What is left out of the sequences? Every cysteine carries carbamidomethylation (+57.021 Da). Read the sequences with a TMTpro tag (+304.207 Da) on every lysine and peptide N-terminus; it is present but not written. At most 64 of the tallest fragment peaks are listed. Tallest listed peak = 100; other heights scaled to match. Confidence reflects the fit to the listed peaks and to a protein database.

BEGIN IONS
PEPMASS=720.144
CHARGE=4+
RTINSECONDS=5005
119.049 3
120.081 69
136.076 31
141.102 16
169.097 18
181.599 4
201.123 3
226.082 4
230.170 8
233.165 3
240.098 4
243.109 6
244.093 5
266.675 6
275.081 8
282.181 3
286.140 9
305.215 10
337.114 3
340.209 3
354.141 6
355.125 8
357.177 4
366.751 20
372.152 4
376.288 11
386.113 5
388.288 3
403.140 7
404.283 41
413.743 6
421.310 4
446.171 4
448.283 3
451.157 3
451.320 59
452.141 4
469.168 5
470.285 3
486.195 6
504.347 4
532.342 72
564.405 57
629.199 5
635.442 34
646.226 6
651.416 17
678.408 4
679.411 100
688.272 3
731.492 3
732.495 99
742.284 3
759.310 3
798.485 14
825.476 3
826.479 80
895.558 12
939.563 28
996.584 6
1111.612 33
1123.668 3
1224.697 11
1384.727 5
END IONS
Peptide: VQFFIGDLCNQQDLYPALK - 99%
PTMs: only the fixed ones
Chemical formula: C120[13C]14H207N27[15N]4O36S
Calculated mass: 2876.5392 Da
Backbone bonds with an ion: 15 of 18
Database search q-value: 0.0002
From protein: Sterol-4-alpha-carboxylate 3-dehydrogenase, decarboxylating (Nsdhl, Q9R1J0)
Protein positions: 67-85
Observed mass: 2876.547 Da
Order not fixed by the main ion series: N10-Q12, D13-L14
Interpreted peaks:
- b3, 679.411
- y4, 732.495
- b4, 826.479
- b2, 532.342
- immonium F, 120.081
- y1, 451.320
- y2, 564.405
- b1, 404.283
- y3, 635.442
- b7, 1111.612
- immonium Y, 136.076
- b5, 939.563
- y4 2+, 366.751
- int. PA, 169.097
- a3, 651.416
- int. PA-CO, 141.102
- a4, 798.485
- y5, 895.558
- a1, 376.288
- b8, 1224.697
- intact tag, 305.215
- int. IGD, 286.140
- int. CN, 275.081
- int. CNQ, 403.140
- int. NQ, 243.109
- b6, 996.584
- int. NQQD, 486.195
- b9, 1384.727
- int. QD, 244.093
- int. QDL, 357.177
- a2, 504.347
- int. GDLC, 446.171
- int. QQD, 372.152
- int. PAL, 282.181
- y5 2+, 448.283
- y7, 1123.668

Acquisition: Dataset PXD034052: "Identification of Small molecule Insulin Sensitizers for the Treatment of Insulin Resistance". Sample from Mus musculus. Conditions of this sample: multiplex: pooled TMTpro-16plex channels of mixed experimental conditions. Proteolysis was carried out with trypsin. Instrument: Orbitrap Eclipse; fragmentation: HCD.